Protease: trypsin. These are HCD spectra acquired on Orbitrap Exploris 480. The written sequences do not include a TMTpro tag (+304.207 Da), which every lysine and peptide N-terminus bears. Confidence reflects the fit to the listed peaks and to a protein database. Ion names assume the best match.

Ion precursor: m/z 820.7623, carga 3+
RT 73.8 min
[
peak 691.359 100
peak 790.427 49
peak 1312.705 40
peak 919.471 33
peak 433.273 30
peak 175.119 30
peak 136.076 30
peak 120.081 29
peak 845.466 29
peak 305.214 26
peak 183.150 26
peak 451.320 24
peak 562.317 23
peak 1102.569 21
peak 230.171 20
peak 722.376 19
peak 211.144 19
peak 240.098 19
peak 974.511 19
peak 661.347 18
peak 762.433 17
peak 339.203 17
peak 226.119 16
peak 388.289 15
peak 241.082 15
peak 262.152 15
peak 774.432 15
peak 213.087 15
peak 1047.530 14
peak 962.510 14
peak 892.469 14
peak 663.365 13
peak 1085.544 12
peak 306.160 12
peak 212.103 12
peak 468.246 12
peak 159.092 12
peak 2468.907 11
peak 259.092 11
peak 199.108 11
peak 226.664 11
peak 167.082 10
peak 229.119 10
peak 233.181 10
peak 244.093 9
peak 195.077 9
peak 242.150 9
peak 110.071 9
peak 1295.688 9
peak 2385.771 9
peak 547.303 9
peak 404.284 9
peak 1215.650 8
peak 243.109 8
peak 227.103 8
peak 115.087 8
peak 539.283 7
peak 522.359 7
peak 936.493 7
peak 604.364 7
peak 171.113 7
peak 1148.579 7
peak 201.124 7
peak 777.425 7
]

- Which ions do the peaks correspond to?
  171.113 is internal-TP-CO, 175.119 is y1+, 183.150 is internal-PL-CO, 199.108 is internal-TP, 201.124 is internal-EV-CO, 211.144 is internal-PL, 229.119 is internal-EV, 241.082 is internal-EE-H2O, 242.150 is internal-LQ, 243.109 is internal-NQ, 259.092 is internal-EE, 305.214 is intact tag, 306.160 is y2+, 339.203 is internal-PLQ, 433.273 is b1+, 468.246 is internal-PLQE, 539.283 is internal-PLQEA, 547.303 is y4+, 562.317 is b2+, 661.347 is y5+, 663.365 is a3+, 691.359 is b3+, 762.433 is a4+, 774.432 is y6+, 790.427 is b4+, 845.466 is y7+, 919.471 is b5+, 974.511 is y8+, 1047.530 is b6+, 1085.544 is y9-NH3+, 1102.569 is y9+, 1148.579 is b7+, 1215.650 is y10+, 1295.688 is y11-NH3+, 1312.705 is y11+

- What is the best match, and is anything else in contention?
  QEEVEQTPLQEALNQLMR
Assignment confidence: high, 99%
Also possible: n/a

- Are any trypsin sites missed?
  There are none.

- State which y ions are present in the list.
  y1, y2, y4, y5, y6, y7, y8, y9, y10 and y11.

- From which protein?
  Bromodomain-containing protein 7 (BRD7, Q9NPI1), residues 128 to 145.